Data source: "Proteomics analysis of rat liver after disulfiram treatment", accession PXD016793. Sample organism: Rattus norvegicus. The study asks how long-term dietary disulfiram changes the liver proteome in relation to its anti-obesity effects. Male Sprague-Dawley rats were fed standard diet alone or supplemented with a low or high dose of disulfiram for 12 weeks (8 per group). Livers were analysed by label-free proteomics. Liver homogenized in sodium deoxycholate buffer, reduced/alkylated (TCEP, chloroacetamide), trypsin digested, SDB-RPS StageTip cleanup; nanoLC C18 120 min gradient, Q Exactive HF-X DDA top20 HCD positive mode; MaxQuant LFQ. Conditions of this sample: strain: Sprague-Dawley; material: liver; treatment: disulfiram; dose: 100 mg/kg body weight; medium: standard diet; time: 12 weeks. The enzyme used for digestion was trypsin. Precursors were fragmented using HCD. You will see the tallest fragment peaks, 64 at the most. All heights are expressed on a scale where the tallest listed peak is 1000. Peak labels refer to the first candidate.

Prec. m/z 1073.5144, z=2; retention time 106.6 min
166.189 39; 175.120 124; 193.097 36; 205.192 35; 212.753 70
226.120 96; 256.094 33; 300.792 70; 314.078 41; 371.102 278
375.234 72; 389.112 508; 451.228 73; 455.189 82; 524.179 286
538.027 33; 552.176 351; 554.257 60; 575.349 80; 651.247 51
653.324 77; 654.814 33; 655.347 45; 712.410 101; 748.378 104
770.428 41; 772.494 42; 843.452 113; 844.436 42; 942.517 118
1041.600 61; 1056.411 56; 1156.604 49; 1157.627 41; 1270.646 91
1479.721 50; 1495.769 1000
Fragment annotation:
m/z 175.120: y1 +R
m/z 375.234: y3 +TV
m/z 575.349: y5 +TV
m/z 712.410: y6 +H
m/z 843.452: y7 +M
m/z 942.517: y8 +V
m/z 1041.600: y9 +V
m/z 1156.604: y10 +D
m/z 1270.646: y11 +N
m/z 1495.769: y13 +PQ
m/z 748.378: y13++
m/z 389.112: b4
m/z 552.176: b5 +Y
m/z 651.247: b6 +V
m/z 314.078: b3-H2O
m/z 371.102: b4-H2O
m/z 524.179: a5
m/z 226.120: int PQ
m/z 455.189: int PQND
m/z 554.257: int PQNDV
m/z 653.324: int PQNDVV
Candidates, best first: {"C[Pyro-carbamidomethyl]TSGYVPQNDVVMHTVTVR": "40%"}
Precursor neutral mass: 2145.014 Da